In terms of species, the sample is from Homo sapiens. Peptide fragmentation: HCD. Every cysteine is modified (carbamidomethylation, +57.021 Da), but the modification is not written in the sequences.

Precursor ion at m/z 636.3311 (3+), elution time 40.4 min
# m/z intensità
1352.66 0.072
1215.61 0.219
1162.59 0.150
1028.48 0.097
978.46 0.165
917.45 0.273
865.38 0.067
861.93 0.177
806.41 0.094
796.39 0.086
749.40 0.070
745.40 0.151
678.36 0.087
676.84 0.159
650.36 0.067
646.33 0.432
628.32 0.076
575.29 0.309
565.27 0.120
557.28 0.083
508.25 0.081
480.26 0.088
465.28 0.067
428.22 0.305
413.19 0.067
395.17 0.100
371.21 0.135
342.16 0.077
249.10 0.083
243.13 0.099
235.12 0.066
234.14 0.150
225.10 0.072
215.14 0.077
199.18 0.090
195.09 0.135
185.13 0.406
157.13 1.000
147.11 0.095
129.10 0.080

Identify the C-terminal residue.
K, that is, lysine.

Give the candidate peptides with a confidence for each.
ALLEQHGLQGDVAFGHSK - 0.99

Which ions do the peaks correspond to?
129.10 -> y1-H2O, 147.11 -> y1, 157.13 -> a2, 185.13 -> b2, 195.09 -> internal HG, 215.14 -> internal LE-CO, 225.10 -> internal HS, 234.14 -> y2, 243.13 -> internal LE, 342.16 -> internal FGH, 371.21 -> y3, 395.17 -> internal EQH, 413.19 -> internal AFGH, 428.22 -> y4, 508.25 -> internal LEQH, 557.28 -> y5-H2O, 575.29 -> y5, 628.32 -> y6-H2O, 646.33 -> y6, 676.84 -> y13++, 745.40 -> y7, 749.40 -> b7, 796.39 -> y15-H2O++, 861.93 -> y16++, 917.45 -> y9, 1028.48 -> y10-NH3, 1162.59 -> b11, 1215.61 -> y12, 1352.66 -> y13

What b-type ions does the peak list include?
b2, b7 and b11.

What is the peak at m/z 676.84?
The ion at m/z 676.84 is y13++, corresponding to the last 13 residues (HGLQGDVAFGHSK), charge 2+.